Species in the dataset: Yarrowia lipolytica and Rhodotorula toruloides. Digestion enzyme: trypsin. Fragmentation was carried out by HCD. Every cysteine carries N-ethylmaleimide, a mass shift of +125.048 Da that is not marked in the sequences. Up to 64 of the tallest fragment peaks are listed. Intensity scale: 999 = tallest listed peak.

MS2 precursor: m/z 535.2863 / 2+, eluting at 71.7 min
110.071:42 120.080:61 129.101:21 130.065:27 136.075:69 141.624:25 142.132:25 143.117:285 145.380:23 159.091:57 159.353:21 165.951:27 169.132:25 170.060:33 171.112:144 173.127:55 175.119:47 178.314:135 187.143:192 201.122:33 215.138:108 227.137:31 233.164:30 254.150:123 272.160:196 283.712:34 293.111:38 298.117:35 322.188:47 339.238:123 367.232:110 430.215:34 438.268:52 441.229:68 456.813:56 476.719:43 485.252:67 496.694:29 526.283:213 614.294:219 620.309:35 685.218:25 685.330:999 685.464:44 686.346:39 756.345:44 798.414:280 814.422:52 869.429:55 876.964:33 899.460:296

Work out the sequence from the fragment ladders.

At charge 2+, a precursor m/z of 535.2863 gives a neutral mass of 1068.558 Da.

y ladder as read from the C-terminus, with water plus a proton (19.018) as the base:
y1 175.119: +156.101 = R
y2 322.188: +147.069 = F
y3 485.252: +163.064 = Y
y4 614.294: +129.042 = E
y5 685.330: +71.036 = A
y6 798.414: +113.084 = L/I
y7 899.460: +101.046 = T
Step from the last y ion to MH+: 170.11 = a gap that fits A + V, or G + L/I (order open)

We read the b series from the N-terminus, starting from a proton (1.007):
b2 171.112: +170.105 = a gap that fits A + V, or G + L/I (order open)
b3 272.160: +101.048 = T

Together the steps give [gap 170.105]TLAEYFR, with each open stretch written as its mass. I and L are not distinguished.

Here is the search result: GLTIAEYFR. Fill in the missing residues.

The gap of 170.105 is GL, calculated 170.106.
The peptide's calculated mass is 1068.560 Da.

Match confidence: confident
Fragment annotation:
| m/z | ion |
|---|---|
| 685.330 | y5 |
| 899.460 | y7 |
| 143.117 | a2 |
| 798.414 | y6 |
| 614.294 | y4 |
| 526.283 | precursor-18^2+ |
| 272.160 | b3 |
| 187.143 | LT-28 internal |
| 171.112 | b2 |
| 254.150 | b3-18 |
| 367.232 | b4-18 |
| 215.138 | LT internal |
| 136.075 | Imm-Y |
| 441.229 | y7-18^2+ |
| 485.252 | y3 |
| 120.080 | Imm-F |
| 438.268 | b5-18 |
| 322.188 | y2 |
| 175.119 | y1 |
| 293.111 | EY internal |